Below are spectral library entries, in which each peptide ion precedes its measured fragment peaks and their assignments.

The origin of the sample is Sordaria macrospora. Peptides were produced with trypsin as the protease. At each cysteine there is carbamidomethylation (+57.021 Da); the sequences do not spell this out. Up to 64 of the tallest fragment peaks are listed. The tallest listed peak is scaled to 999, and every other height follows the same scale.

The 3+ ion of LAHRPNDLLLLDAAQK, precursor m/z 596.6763
(129.103 : 75) = y_1-H2O
(130.086 : 48) = y_1-NH3
(147.113 : 70) = y_1
(157.134 : 265) = a_2
(185.128 : 173) = b_2
(199.180 : 77) = int. LL-CO
(215.139 : 48)
(227.175 : 68) = int. LL
(231.097 : 30)
(240.134 : 38)
(243.134 : 38)
(257.161 : 63) = y_2-H2O
(258.109 : 39) = int. DAA
(258.145 : 119) = y_2-NH3
(275.171 : 78) = y_2
(300.156 : 29) = int. LDA
(314.170 : 167)
(326.134 : 92)
(342.202 : 34) = int. DLL
(344.144 : 85)
(346.168 : 31)
(346.208 : 81) = y_3
(371.193 : 41) = int. LDAA
(403.209 : 108)
(417.245 : 267) = y_4
(427.255 : 62) = y_8-H2O++
(445.754 : 27)
(459.753 : 88)
(478.287 : 68) = b_4
(515.796 : 119) = b_9++
(516.294 : 179)
(519.251 : 38)
(532.272 : 347) = y_5
(572.333 : 28) = b_10++
(572.836 : 68)
(589.295 : 100)
(618.318 : 70)
(620.292 : 284)
(645.355 : 616) = y_6
(653.290 : 276)
(686.888 : 62)
(691.324 : 39)
(702.370 : 64)
(719.368 : 176)
(733.370 : 118)
(734.389 : 32)
(758.439 : 579) = y_7
(766.374 : 191)
(802.445 : 27) = y_14++
(802.946 : 119)
(804.412 : 999) = b_7
(815.456 : 28)
(832.451 : 106)
(838.462 : 76)
(846.446 : 32)
(871.520 : 220) = y_8
(879.462 : 57)
(889.497 : 132) = a_8
(917.496 : 966) = b_8
(944.494 : 43)
(1002.579 : 61) = a_9
(1008.504 : 34)
(1030.577 : 329) = b_9
(1143.653 : 62) = b_10
Estimated confidence: firm, 99%

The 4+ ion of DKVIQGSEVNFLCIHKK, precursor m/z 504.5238
(147.113 : 120) = y_1
(157.133 : 163)
(183.113 : 89)
(185.165 : 99)
(199.071 : 73) = int. SE-H2O
(201.124 : 81)
(214.119 : 102) = int. VN
(217.080 : 97) = int. SE
(226.119 : 142) = b_2-H2O
(234.124 : 223) = int. NF-CO
(244.129 : 203) = b_2
(246.156 : 85)
(256.093 : 167) = int. GSE-H2O
(262.118 : 77) = int. NF
(266.161 : 172) = int. HK
(270.163 : 84)
(274.101 : 85) = int. GSE
(275.207 : 187) = y_2
(325.187 : 167) = b_3-H2O
(343.197 : 446) = b_3
(369.250 : 83)
(375.199 : 112) = int. NFL
(399.735 : 81) = y_6++
(411.181 : 78) = int. CIH
(412.266 : 271) = y_3
(428.287 : 223) = a_4
(454.229 : 141)
(456.281 : 438) = b_4
(490.223 : 109)
(511.252 : 84)
(525.350 : 137) = y_4
(539.274 : 103) = int. CIHK
(543.276 : 99)
(560.284 : 134)
(584.339 : 96) = b_5
(605.347 : 72)
(607.778 : 81)
(641.359 : 91) = b_6
(652.354 : 95)
(664.340 : 89)
(665.323 : 167)
(685.381 : 602) = y_5
(798.467 : 467) = y_6
(799.459 : 119)
(822.396 : 96)
(857.438 : 87) = b_8
(913.471 : 113)
(945.534 : 591) = y_7
(948.485 : 101)
(980.428 : 72)
(1042.549 : 271) = y_8-NH3
(1059.575 : 999) = y_8
(1070.542 : 109) = b_10
(1158.635 : 562) = y_9
(1195.555 : 88)
(1269.680 : 204) = y_10-H2O
(1287.685 : 182) = y_10
(1311.592 : 170)
(1374.708 : 127) = y_11
(1413.719 : 204) = y_12-H2O
(1431.740 : 478) = y_12
(1438.775 : 112)
(1523.765 : 106)
(2015.085 : 144)
Estimated confidence: firm, 99%